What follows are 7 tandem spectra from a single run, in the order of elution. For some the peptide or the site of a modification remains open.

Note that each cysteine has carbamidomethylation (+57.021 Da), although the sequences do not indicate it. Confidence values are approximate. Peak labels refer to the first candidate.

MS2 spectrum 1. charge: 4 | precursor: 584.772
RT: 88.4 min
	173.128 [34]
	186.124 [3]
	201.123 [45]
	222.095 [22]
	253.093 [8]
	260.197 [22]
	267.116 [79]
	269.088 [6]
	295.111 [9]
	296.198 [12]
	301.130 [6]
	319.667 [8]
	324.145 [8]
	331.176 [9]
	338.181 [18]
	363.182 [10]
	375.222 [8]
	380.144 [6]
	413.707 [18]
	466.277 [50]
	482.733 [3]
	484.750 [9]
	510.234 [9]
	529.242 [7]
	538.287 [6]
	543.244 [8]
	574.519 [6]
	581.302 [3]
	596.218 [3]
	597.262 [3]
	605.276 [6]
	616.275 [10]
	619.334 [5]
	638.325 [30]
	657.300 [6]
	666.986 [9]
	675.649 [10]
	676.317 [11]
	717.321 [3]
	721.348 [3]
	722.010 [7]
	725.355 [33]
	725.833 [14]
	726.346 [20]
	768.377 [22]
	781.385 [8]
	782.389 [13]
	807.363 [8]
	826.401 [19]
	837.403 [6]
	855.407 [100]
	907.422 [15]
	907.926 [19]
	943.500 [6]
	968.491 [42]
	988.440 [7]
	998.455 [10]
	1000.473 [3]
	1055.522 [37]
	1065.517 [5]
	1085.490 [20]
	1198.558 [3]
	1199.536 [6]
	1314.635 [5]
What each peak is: [(466.277, "y(3)"), (581.302, "y(4)"), (638.325, "y(5)"), (319.667, "y(5)^2"), (725.355, "y(6)"), (363.182, "y(6)^2"), (826.401, "y(7)"), (413.707, "y(7)^2"), (998.455, "y(9)"), (1085.490, "y(10)"), (543.244, "y(10)^2"), (1198.558, "y(11)"), (657.300, "y(12)^2"), (725.833, "y(13)^2"), (807.363, "y(14)^2"), (907.422, "y(16)^2"), (605.276, "y(16)^3"), (666.986, "y(18)^3"), (721.348, "y(19)^3"), (717.321, "y(13)-17^2"), (529.242, "int LYHD"), (907.926, "y(16)^2 isotope")]
Possible sequences: {"[Carbamyl]-MYGKSLYHDISGDTSGDYRK": "99%"}
Species: Homo sapiens; Observed mass: 2335.059 Da; Order taken from the database: G3-K4, S5-L6, G12-D13, Y18-K20

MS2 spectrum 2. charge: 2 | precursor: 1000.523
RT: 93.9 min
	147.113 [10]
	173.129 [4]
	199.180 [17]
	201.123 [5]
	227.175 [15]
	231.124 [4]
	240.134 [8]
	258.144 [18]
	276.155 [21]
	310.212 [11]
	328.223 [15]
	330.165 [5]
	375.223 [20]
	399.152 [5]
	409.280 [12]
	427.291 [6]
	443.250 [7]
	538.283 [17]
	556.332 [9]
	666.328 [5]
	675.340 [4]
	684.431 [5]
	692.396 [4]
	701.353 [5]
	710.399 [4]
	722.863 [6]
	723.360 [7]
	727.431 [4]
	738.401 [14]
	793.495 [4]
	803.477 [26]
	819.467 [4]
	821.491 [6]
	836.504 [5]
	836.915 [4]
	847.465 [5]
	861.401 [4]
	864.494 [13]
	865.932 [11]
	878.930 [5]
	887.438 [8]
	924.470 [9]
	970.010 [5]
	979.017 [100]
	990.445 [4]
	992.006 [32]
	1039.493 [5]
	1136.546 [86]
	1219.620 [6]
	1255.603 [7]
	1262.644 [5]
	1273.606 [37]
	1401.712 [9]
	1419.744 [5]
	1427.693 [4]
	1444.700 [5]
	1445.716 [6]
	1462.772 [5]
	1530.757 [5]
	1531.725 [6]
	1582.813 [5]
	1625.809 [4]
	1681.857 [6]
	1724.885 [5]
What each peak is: [(147.113, "y(1)"), (276.155, "y(2)"), (375.223, "y(3)"), (538.283, "y(4)"), (738.401, "y(6)"), (924.470, "y(8)"), (1039.493, "y(9)"), (1136.546, "y(10)"), (1273.606, "y(11)"), (1444.700, "y(12)"), (722.863, "y(12)^2"), (836.915, "y(14)^2"), (887.438, "y(15)^2"), (227.175, "b(2)"), (328.223, "b(3)"), (427.291, "b(4)"), (556.332, "b(5)"), (727.431, "b(6)"), (864.494, "b(7)"), (1262.644, "b(11)"), (675.340, "b(12)^2"), (1462.772, "b(13)"), (1625.809, "b(14)"), (1724.885, "b(15)"), (258.144, "y(2)-18"), (1255.603, "y(11)-18"), (1427.693, "y(12)-17"), (878.930, "y(15)-17^2"), (310.212, "b(3)-18"), (409.280, "b(4)-18"), (710.399, "b(6)-17"), (847.465, "b(7)-17"), (666.328, "b(12)-18^2"), (1445.716, "b(13)-17"), (723.360, "b(13)-17^2"), (199.180, "a(2)"), (992.006, "p-17^2"), (173.129, "int TV-28"), (201.123, "int TV"), (330.165, "int TVE"), (399.152, "int PDAD"), (443.250, "int ITVE")]
Possible sequences: {"IITVEK[Carbamyl]HPDADSLYVEK": "99%"}
Species: Homo sapiens; Observed mass: 1999.031 Da; Order taken from the database: A10-D11

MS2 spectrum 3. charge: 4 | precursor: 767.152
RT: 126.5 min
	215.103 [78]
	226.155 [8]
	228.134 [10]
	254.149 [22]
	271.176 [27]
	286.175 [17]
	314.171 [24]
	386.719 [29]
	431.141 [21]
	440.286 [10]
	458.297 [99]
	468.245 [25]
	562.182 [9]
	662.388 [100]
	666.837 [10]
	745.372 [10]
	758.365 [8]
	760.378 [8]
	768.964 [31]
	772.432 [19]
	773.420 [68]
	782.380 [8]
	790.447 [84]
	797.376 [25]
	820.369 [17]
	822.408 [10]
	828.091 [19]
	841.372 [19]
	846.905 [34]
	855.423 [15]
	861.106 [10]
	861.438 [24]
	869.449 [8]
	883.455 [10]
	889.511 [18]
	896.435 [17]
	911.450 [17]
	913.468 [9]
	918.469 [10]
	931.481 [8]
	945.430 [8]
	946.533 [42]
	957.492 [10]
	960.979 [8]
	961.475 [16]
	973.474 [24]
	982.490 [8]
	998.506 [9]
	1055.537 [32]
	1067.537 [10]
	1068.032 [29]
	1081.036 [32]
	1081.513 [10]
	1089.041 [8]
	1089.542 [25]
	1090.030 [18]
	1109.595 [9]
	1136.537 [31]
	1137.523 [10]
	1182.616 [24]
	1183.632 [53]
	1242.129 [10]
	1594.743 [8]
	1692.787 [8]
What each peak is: [(458.297, "y(4)"), (662.388, "y(6)"), (790.447, "y(7)"), (889.511, "y(8)"), (946.533, "y(9)"), (1109.595, "y(10)"), (913.468, "y(17)^2"), (828.091, "y(24)^3"), (861.106, "y(25)^3"), (1089.041, "b(21)^2"), (440.286, "y(4)-18"), (772.432, "y(7)-18"), (773.420, "y(7)-17"), (386.719, "y(7)-18^2"), (468.245, "b(4)-17"), (228.134, "int VGA"), (861.438, "y(25)^3 isotope")]
Possible sequences: {"[Carbamyl]-DVVKVGAVDADKHHSLGGQYGVQGFPTIK": "60%", "DVVK[Carbamyl]VGAVDADKHHSLGGQYGVQGFPTIK": "25%"}
Positional isomers that this scan does not fully resolve.
Species: Homo sapiens; Observed mass: 3064.579 Da

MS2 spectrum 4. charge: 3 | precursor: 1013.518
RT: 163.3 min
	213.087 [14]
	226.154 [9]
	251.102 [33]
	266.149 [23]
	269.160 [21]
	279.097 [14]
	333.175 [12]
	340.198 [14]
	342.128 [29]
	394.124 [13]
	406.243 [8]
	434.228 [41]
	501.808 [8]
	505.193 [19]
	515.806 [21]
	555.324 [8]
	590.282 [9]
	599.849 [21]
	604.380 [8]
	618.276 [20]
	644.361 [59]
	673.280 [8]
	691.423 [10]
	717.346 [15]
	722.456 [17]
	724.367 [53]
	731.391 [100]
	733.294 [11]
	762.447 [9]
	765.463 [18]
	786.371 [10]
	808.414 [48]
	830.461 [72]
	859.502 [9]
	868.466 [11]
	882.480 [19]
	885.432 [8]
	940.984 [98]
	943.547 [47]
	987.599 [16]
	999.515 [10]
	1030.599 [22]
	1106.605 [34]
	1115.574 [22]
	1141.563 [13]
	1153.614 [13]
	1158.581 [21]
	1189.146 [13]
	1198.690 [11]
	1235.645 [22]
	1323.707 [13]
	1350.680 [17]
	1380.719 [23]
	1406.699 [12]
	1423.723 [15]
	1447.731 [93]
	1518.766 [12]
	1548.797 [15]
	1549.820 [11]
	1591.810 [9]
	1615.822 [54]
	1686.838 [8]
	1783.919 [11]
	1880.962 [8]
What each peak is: [(333.175, "y(3)"), (434.228, "y(4)"), (644.361, "y(6)"), (731.391, "y(7)"), (830.461, "y(8)"), (943.547, "y(9)"), (1106.605, "y(10)"), (1235.645, "y(11)"), (1350.680, "y(12)"), (1447.731, "y(13)"), (724.367, "y(13)^2"), (1518.766, "y(14)"), (1615.822, "y(15)"), (808.414, "y(15)^2"), (1686.838, "y(16)"), (1783.919, "y(17)"), (1880.962, "y(18)"), (940.984, "y(18)^2"), (1153.614, "y(22)^2"), (1189.146, "y(23)^2"), (882.480, "y(25)^3"), (1380.719, "y(26)^2"), (279.097, "b(2)"), (394.124, "b(3)"), (1158.581, "b(10)"), (1423.723, "b(13)"), (1591.810, "b(15)"), (1141.563, "b(10)-17"), (1406.699, "b(13)-17"), (251.102, "a(2)"), (213.087, "int DP"), (226.154, "int KP"), (266.149, "int PPA"), (269.160, "int PK[Carbamyl]"), (340.198, "int PK[Carbamyl]A"), (342.128, "int PDE"), (505.193, "int PDEY"), (555.324, "int PK[Carbamyl]ASK"), (618.276, "int PDEYL"), (673.280, "int PAPDEY"), (717.346, "int PDEYLV")]
Possible sequences: {"DYDPK[Carbamyl]ASKPLPPAPAPDEYLVSPITGEK": "98%"}
Species: Homo sapiens; Observed mass: 3037.532 Da; Order taken from the database: D1-Y2, P4-K5, S7-L10, P23-I24, G26-K28

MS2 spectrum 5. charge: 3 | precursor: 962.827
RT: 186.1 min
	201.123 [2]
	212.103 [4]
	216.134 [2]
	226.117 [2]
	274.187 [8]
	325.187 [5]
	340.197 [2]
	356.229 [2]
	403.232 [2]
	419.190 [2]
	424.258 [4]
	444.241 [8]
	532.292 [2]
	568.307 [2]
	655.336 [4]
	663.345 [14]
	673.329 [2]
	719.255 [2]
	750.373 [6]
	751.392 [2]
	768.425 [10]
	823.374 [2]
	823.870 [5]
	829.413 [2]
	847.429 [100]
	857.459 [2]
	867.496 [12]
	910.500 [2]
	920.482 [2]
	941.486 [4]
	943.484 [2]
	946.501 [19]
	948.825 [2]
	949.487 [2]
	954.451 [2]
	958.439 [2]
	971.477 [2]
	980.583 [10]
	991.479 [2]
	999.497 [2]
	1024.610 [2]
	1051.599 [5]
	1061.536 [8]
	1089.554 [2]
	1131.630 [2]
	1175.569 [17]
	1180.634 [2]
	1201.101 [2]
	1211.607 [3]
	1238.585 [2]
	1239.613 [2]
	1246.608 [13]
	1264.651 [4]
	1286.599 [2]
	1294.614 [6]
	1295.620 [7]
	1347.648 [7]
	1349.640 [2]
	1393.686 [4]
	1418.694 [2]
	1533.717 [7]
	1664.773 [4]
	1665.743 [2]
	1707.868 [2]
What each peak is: [(274.187, "y(2)"), (403.232, "y(3)"), (663.345, "y(5)"), (750.373, "y(6)"), (847.429, "y(7)"), (946.501, "y(8)"), (1061.536, "y(9)"), (1175.569, "y(10)"), (1246.608, "y(11)"), (1347.648, "y(12)"), (1418.694, "y(13)"), (1533.717, "y(14)"), (1664.773, "y(15)"), (201.123, "b(2)"), (444.241, "b(4)"), (655.336, "b(6)"), (768.425, "b(7)"), (867.496, "b(8)"), (980.583, "b(9)"), (1051.599, "b(10)"), (829.413, "y(7)-18"), (823.870, "y(15)-18^2"), (751.392, "b(7)-17"), (212.103, "int PN"), (216.134, "int SK"), (325.187, "int PNI"), (356.229, "int IAK[Carbamyl]"), (424.258, "int PNIV")]
Possible sequences: {"LSKDPNIVIAK[Carbamyl]MDATANDVPSPYEVR": "99%"}
Species: Homo sapiens; Observed mass: 2885.459 Da; Order taken from the database: L1-S2, K3-D4, P5-N6, P22-Y23, V25-R26

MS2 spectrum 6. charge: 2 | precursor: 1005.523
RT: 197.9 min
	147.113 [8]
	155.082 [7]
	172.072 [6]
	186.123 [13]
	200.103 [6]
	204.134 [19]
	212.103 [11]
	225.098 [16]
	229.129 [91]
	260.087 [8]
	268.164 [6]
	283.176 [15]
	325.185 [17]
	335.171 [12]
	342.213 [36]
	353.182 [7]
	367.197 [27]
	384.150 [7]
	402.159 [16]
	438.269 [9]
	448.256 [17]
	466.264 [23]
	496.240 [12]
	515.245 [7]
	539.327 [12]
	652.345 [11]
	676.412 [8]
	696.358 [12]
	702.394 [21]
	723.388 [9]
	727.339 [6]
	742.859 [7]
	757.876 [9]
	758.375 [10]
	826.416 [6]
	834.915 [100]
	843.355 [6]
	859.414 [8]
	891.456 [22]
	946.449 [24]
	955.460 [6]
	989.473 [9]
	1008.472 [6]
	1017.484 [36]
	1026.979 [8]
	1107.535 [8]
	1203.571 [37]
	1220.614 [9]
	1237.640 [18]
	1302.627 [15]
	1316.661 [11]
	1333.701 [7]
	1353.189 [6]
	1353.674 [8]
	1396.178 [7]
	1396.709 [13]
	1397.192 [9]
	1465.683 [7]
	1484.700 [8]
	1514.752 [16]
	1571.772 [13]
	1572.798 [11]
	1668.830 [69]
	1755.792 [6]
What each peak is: [(147.113, "y(1)"), (204.134, "y(2)"), (367.197, "y(3)"), (496.240, "y(4)"), (696.358, "y(6)"), (859.414, "y(7)"), (946.449, "y(8)"), (1017.484, "y(9)"), (1203.571, "y(10)"), (1316.661, "y(11)"), (1514.752, "y(13)"), (757.876, "y(13)^2"), (1571.772, "y(14)"), (1668.830, "y(15)"), (834.915, "y(15)^2"), (891.456, "y(16)^2"), (229.129, "b(2)"), (342.213, "b(3)"), (186.123, "y(2)-18"), (212.103, "b(2)-17"), (325.185, "b(3)-17"), (155.082, "int PG"), (268.164, "int LPG"), (353.182, "int PGPT"), (466.264, "int PGPTL"), (652.345, "int PGPTLW"), (758.375, "y(13)^2 isotope")]
Possible sequences: {"[Carbamyl]-GKLPGPTLWASYSLEYGK": "99%"}
Species: Homo sapiens; Observed mass: 2009.031 Da; Order taken from the database: G1-K2, P6-T7, S13-L14

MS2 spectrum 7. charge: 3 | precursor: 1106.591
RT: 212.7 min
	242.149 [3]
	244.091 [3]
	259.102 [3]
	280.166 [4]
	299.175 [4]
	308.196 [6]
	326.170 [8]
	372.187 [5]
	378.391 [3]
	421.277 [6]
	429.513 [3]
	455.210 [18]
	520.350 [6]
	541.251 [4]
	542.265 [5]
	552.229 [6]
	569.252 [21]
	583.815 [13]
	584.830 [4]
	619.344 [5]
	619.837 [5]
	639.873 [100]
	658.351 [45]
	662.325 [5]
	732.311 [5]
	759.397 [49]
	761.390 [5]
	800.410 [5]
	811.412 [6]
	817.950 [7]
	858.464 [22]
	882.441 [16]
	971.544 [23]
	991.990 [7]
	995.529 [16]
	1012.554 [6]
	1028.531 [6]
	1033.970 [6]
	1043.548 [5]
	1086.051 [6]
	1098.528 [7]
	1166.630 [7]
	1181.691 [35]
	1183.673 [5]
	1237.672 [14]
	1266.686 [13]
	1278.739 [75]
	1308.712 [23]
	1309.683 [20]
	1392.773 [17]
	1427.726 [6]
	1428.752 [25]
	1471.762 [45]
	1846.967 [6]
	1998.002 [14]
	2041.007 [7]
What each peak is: [(658.351, "y(6)"), (759.397, "y(7)"), (858.464, "y(8)"), (971.544, "y(9)"), (1181.691, "y(11)"), (1278.739, "y(12)"), (639.873, "y(12)^2"), (1392.773, "y(13)"), (817.950, "y(15)^2"), (1846.967, "y(17)"), (242.149, "b(2)"), (811.412, "b(7)"), (882.441, "b(8)"), (995.529, "b(9)"), (1166.630, "b(10)"), (583.815, "b(10)^2"), (1237.672, "b(11)"), (619.344, "b(11)^2"), (1308.712, "b(12)"), (1471.762, "b(13)"), (244.091, "int EN"), (308.196, "int PPL"), (326.170, "int PDL"), (421.277, "int PPLL"), (455.210, "int PDLE"), (520.350, "int PPLLV"), (569.252, "int PDLEN")]
Possible sequences: {"LQEVFGHAIK[Carbamyl]AAYPDLENPPLLVTPSQQAK": "99%"}
Species: Homo sapiens; Observed mass: 3316.751 Da; Order taken from the database: L1-Q2, E3-H7, P14-D15, L16-E17, P20-L21, P25-K30

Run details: In terms of species, the sample is from Homo sapiens. Conditions of this sample: strain: LoVo. The proteins underwent trypsin digestion. Fragmentation: HCD.